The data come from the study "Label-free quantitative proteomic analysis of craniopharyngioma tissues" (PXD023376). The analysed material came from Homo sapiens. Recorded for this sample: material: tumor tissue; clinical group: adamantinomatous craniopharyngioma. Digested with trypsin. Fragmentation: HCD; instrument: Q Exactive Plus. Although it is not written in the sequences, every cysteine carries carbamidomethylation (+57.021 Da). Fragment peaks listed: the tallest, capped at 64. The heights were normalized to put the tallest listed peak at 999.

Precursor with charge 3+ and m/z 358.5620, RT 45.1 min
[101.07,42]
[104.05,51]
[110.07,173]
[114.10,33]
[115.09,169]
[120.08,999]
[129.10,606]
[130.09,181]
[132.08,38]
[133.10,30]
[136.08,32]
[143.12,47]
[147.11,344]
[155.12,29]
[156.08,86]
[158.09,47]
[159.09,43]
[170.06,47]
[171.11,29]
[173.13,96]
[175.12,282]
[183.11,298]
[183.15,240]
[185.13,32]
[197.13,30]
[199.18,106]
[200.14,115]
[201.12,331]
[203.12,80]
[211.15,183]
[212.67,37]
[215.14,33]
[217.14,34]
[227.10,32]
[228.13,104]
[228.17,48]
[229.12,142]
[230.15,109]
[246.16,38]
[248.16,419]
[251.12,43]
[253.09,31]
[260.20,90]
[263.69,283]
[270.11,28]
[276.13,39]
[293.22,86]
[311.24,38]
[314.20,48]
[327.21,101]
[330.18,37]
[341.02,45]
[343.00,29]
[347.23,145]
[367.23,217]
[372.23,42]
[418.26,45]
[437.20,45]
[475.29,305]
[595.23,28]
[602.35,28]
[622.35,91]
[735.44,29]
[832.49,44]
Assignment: IKPLFGAVTK
Probability correct: 99%
Modified residues: none; Chemical formula: C52H88N12O12; Share of listed intensity explained: 50%; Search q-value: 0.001; Termini: one end was not made by the enzyme; Order taken from the database: I1-K2
Annotated peaks: 120.08 is immonium F | 129.10 is y1-H2O | 130.09 is y1-NH3 | 147.11 is y1 | 201.12 is y4-NH3++ | 228.13 is GAV internal | 230.15 is y2-H2O | 248.16 is y2 | 276.13 is FGA internal | 311.24 is a3 | 347.23 is y3 | 418.26 is y4 | 475.29 is y5 | 622.35 is y6 | 735.44 is y7 | 832.49 is y8